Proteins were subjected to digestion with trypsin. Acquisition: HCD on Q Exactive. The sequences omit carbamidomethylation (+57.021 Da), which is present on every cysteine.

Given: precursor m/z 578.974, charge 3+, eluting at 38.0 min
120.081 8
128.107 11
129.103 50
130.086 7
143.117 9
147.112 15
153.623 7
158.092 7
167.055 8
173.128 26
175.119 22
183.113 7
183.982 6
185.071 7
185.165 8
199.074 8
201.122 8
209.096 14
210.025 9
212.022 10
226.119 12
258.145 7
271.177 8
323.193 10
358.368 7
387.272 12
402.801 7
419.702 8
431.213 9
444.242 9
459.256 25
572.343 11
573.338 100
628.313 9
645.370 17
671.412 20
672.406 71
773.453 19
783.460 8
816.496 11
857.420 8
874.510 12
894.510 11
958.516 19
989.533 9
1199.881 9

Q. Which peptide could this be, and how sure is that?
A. M(ox)DKINKDTTVGEVIR
P(correct): 0.99
Other candidates: none

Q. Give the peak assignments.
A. 573.338 y5 | 672.406 y6 | 175.119 y1 | 773.453 y7 | 387.272 y3 | 874.510 y8 | 989.533 y9 | 431.213 b7++ | 271.177 y2-NH3 | 199.074 b2-CH4SO | 258.145 int. TVG | 158.092 y1-NH3

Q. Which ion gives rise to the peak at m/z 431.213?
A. That peak, m/z 431.213, is b7++: the first 7 residues (MDKINKD), charge 2+.

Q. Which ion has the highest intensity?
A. At m/z 573.338: y5, corresponding to the last 5 residues (GEVIR), charge 1+.